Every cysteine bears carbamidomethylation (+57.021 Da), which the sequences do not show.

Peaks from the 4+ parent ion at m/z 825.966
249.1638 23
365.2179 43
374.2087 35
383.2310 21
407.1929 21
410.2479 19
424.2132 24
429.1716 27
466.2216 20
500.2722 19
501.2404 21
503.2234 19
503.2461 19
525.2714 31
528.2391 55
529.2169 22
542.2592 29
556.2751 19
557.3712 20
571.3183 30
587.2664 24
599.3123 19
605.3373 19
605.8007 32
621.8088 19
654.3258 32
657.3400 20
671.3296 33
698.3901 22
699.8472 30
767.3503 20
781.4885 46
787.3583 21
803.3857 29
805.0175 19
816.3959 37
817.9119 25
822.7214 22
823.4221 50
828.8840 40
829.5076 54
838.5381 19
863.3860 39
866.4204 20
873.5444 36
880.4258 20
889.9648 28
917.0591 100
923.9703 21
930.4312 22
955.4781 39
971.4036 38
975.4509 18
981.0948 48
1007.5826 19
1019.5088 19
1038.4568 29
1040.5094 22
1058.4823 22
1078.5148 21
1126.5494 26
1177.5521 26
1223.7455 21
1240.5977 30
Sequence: NQDAVISIADEALQSALPLKPGAQVTLPVTLK
Estimated confidence: 0.90
PTMs: none | Molecular formula: C147H250N38O47 | Intensity explained: 25% | Stretches of unproven order: N1-A4, I6-L13, A16-L17, P18-K20, P21-L27, P28-K32
Peaks accounted for:
* 557.3712 = y(5)
* 1223.7455 = y(12)
* 781.4885 = y(15)^2
* 873.5444 = y(17)^2
* 917.0591 = y(18)^2
* 981.0948 = y(19)^2
* 429.1716 = b(4)
* 528.2391 = b(5)
* 829.5076 = y(16)-NH3^2
* 823.4221 = b(8)-H2O

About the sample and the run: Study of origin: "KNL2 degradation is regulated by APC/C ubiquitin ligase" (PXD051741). The sample analysed here came from Arabidopsis thaliana. The sample: extract: IgG bead affinity purification, in-gel tryptic digest. The enzyme used for digestion was trypsin. Acquisition instrument: maXis.